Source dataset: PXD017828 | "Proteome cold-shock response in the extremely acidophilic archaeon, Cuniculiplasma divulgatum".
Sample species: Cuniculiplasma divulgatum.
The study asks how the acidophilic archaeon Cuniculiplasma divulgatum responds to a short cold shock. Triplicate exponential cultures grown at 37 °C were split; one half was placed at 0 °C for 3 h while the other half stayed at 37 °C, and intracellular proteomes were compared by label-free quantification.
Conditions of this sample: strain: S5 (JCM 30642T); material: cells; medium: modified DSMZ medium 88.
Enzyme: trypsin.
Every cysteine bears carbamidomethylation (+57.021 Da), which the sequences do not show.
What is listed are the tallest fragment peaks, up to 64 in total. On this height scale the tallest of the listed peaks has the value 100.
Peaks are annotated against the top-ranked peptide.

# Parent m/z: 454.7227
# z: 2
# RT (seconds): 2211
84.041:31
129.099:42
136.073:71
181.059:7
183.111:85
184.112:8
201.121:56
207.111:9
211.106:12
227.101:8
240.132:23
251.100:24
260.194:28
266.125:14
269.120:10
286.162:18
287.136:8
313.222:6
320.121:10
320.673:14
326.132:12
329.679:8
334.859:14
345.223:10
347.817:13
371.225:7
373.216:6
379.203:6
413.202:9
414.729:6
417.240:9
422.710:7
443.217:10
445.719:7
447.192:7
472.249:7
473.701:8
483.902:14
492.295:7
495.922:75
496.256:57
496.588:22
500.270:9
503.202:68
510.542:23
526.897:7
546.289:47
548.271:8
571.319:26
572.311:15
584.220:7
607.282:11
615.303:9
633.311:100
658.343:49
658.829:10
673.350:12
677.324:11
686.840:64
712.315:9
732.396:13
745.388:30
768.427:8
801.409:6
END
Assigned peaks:
mz,ion
345.223,y3
571.319,y5
286.162,y5++
658.343,y6
329.679,y6++
745.388,y7
251.100,b2
320.673,y6-H2O++
320.121,b3-H2O
445.719,parent-H2O++
136.073,imm Y
Proposed peptides:
- YSSPEGIR - 90%
Molecular formula: C39H61N11O14
Calculated monoisotopic mass: 907.4399 Da
Error: -10.0 ppm
Intensity explained: 20%
Measured neutral mass: 907.431 Da
Order not shown by the fragments: P4-E5, G6-R8